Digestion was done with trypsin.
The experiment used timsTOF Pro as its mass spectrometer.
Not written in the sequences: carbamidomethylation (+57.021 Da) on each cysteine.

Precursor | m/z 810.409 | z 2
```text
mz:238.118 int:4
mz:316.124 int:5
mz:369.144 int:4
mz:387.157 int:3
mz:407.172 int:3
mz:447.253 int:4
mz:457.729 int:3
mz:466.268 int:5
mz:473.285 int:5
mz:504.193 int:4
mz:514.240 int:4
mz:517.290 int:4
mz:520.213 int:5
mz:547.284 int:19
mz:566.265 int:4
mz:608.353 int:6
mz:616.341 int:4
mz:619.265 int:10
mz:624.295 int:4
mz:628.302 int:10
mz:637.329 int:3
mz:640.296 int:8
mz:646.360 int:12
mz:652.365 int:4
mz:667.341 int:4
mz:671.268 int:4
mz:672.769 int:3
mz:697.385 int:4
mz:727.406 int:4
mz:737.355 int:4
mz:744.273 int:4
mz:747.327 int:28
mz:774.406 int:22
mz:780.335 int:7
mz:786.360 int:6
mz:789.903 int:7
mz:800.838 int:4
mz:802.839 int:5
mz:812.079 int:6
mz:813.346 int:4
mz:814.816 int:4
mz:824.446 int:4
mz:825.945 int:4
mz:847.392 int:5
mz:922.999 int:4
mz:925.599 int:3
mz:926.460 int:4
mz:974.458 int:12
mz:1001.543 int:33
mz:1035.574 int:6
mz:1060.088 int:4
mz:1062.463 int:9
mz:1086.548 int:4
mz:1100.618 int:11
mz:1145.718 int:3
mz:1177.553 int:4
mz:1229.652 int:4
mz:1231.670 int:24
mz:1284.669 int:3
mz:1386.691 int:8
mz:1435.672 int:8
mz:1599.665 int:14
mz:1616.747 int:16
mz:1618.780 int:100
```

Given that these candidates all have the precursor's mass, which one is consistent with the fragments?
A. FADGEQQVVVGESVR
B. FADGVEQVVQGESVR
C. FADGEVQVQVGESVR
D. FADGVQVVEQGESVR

C; FADGEVQVQVGESVR.

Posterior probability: 99%
Matched peaks: y9 at 1001.543; b7 at 747.327; y7 at 774.406; y5 at 547.284; b9 at 974.458; y6 at 646.360; y10 at 1100.618; b6 at 619.265; b5 at 520.213; b3-H2O at 316.124; y11 at 1229.652